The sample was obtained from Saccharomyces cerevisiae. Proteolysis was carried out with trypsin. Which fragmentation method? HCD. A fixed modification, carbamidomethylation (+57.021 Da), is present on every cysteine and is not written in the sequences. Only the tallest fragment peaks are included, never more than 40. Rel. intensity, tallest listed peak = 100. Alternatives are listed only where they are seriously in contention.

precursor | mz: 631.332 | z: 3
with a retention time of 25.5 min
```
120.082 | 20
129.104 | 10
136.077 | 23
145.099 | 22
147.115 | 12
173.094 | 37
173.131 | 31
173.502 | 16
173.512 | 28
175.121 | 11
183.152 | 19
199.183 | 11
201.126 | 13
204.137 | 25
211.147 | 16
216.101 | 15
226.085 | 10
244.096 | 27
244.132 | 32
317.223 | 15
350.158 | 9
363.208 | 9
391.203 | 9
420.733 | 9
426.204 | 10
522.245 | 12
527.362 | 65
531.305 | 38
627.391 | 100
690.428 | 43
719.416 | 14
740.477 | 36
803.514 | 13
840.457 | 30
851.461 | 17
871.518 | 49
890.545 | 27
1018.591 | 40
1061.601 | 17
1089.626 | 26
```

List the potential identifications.
- NETVEEATQSLYPLIGK, almost certain, 99%

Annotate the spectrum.
129.104 (y1-H2O) | 136.077 (imm. Y) | 147.115 (y1) | 204.137 (y2) | 216.101 (a2) | 226.085 (b2-H2O) | 244.096 (b2) | 317.223 (y3) | 426.204 (b4-H2O) | 527.362 (y5) | 690.428 (y6) | 803.514 (y7) | 890.545 (y8)

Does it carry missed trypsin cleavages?
None were missed.

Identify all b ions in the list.
b2.

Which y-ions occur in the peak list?
y1, y2, y3, y5, y6, y7 and y8.